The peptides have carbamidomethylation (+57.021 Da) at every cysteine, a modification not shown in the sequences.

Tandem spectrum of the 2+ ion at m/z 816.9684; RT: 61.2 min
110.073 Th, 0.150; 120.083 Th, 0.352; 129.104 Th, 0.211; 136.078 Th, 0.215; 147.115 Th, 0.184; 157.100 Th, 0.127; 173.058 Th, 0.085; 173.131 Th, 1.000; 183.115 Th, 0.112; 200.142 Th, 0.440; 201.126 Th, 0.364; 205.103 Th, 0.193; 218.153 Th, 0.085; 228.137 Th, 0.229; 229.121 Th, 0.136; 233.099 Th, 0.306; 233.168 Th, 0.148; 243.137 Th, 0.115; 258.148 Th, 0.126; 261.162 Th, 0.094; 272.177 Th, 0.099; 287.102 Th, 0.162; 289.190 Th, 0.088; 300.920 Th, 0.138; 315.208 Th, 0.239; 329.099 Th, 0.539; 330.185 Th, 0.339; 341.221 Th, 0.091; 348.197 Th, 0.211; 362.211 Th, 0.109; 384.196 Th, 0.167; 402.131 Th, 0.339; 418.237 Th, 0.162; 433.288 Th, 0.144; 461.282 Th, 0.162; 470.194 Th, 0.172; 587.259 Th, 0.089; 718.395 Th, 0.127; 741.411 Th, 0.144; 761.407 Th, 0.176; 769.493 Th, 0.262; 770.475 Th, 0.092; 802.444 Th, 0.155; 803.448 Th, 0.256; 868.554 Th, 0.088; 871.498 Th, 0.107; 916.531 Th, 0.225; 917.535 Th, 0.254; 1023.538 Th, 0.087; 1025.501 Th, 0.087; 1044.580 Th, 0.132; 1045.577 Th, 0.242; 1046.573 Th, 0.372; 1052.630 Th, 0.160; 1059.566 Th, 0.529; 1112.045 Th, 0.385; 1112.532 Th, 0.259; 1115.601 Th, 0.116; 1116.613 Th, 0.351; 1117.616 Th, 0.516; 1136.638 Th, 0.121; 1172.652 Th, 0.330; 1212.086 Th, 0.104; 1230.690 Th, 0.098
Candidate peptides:
1) VTFILGMTEVNLPAK [99%]
Formula: C75H125N17O21S
Explained intensity: 36%
Cleavages seen: 8 of 14
Organism: Carnobacterium maltaromaticum
Measured neutral mass: 1631.922 Da
Stretches of unproven order: V1-T2, G6-M7, T8-L12
Assignments: 173.131: a2; 1059.566: y10; 200.142: y2-18; 201.126: b2; 120.083: imm(F); 330.185: b3-18; 1172.652: y11; 315.208: y3; 348.197: b3; 129.104: y1-18; 147.115: y1; 461.282: b4; 433.288: a4; 183.115: b2-18; 362.211: TFI internal; 871.498: y8; 218.153: y2

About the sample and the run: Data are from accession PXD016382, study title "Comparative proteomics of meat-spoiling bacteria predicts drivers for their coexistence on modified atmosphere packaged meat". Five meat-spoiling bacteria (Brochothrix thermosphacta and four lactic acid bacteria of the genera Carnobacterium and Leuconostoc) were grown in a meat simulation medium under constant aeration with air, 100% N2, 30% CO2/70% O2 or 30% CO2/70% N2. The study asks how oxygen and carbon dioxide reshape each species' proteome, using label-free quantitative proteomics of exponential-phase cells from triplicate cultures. Recorded for this sample: material: bacterial cells; medium: meat simulation medium; time: exponential growth phase. Protease for the digest: trypsin. For these measurements the instrument was Q Exactive HF-X and fragmentation was done by HCD.